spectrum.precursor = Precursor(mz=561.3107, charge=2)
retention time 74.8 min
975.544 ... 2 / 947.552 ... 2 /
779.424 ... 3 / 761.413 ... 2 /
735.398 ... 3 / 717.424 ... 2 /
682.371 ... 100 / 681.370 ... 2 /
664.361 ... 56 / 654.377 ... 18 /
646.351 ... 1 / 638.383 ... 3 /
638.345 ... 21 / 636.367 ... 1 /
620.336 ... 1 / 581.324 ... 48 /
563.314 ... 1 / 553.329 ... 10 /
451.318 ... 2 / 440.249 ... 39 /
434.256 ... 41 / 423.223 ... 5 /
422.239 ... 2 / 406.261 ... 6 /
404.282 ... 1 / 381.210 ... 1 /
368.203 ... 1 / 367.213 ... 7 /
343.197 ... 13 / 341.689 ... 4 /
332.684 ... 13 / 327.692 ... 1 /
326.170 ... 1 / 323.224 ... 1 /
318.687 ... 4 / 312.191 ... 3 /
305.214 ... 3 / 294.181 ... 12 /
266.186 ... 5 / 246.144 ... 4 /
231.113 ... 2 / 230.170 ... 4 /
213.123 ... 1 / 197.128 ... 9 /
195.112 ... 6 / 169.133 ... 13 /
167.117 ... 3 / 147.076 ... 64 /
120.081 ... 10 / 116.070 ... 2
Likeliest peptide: [TMTpro]-EFTPPVQ (very strong, 99%)
Precursor error: -1.8 ppm
Bonds covered: 6 of 6
Peptide ends: one end was not made by the enzyme
Residues the ladder does not order: none
Annotation: 120.081 (Imm-F) | 147.076 (y1+) | 167.117 (internal PP-CO) | 169.133 (internal PV-CO) | 195.112 (internal PP) | 197.128 (internal PV) | 246.144 (y2+) | 294.181 (internal PPV) | 305.214 (tag ion) | 326.170 (y3-NH3+) | 343.197 (y3+) | 406.261 (a1+) | 422.239 (y4-H2O+) | 423.223 (y4-NH3+) | 434.256 (b1+) | 440.249 (y4+) | 553.329 (a2+) | 563.314 (b2-H2O+) | 581.324 (b2+) | 654.377 (a3+) | 664.361 (b3-H2O+) | 682.371 (b3+) | 761.413 (b4-H2O+) | 779.424 (b4+) | 947.552 (a6+) | 975.544 (b6+)

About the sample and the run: The biological material was derived from Homo sapiens. The enzyme used for digestion was trypsin. Note that the data were acquired on Orbitrap Exploris 480 with HCD fragmentation.